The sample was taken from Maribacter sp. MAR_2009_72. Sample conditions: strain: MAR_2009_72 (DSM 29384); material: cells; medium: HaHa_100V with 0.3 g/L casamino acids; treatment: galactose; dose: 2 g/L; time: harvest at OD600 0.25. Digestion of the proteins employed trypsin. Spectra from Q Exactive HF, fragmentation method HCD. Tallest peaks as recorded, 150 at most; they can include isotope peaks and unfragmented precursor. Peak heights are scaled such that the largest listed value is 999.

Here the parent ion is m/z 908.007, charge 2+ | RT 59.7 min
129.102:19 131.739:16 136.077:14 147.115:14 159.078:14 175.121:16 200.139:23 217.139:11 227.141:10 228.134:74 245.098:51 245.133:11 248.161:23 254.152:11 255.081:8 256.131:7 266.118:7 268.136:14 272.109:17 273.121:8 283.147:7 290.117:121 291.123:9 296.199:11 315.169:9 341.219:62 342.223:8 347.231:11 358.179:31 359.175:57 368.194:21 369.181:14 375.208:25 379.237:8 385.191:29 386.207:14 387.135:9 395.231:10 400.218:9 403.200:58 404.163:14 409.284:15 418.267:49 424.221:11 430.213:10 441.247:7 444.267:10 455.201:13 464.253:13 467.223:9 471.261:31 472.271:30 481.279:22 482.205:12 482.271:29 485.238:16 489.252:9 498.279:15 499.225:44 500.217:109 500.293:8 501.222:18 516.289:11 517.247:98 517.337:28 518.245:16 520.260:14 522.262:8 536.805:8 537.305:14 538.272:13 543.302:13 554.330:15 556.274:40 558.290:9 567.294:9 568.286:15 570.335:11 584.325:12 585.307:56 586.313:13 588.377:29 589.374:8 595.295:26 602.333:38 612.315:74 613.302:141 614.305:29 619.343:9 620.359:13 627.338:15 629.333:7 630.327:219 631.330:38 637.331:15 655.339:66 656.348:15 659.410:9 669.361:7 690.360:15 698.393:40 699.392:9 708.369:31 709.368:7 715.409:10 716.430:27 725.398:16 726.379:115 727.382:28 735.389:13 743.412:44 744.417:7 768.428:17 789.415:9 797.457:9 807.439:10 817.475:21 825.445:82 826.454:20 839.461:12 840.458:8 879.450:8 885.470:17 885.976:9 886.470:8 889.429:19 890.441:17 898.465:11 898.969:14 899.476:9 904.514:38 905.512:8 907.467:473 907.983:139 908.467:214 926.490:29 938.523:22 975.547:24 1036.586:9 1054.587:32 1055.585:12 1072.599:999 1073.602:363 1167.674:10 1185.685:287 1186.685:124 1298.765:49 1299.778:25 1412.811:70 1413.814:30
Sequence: SAMLNIIPASTGAAVAVTK (prob. 99%)
Modifications: none
Calculated mass: 1813.9972 Da
Intensity explained: 64%
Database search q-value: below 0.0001
Order taken from the database: S1-A2
Annotation: y1-H2O 129.102, y1 147.115, b2 159.078, internal LN-CO 200.139, internal ML-CO 217.139, internal LN 228.134, internal ML 245.133, y2 248.161, internal PAS 256.131, b3-H2O 272.109, b3 290.117, b3 iso1 291.123, internal LNI 341.219, internal LNI iso1 342.223, y3 347.231, internal MLN 359.175, a4 375.208, b4-H2O 385.191, b4 403.200, y4 418.267, internal AMLN 430.213, internal PASTGA 485.238, a5 489.252, b5-H2O 499.225, b5-NH3 500.217, b5-NH3 iso1 501.222, b5 517.247, y5 517.337, y12^2 536.805, y6 588.377, a6 602.333, b6-H2O 612.315, b6-NH3 613.302, b6-NH3 iso1 614.305, b6 630.327, b6 iso1 631.330, y7 659.410, y15-NH3^2 698.393, y8 716.430, b7-H2O 725.398, b7-NH3 726.379, b7-NH3 iso1 727.382, b7 743.412, b7 iso1 744.417, y9 817.475, y10 904.514, y10 iso1 905.512, y11 975.547, y12-H2O 1054.587, y12-H2O iso1 1055.585, y12 1072.599, y12 iso1 1073.602, y13-H2O 1167.674, y13 1185.685, y13 iso1 1186.685, y14 1298.765, y14 iso1 1299.778, y15 1412.811, y15 iso1 1413.814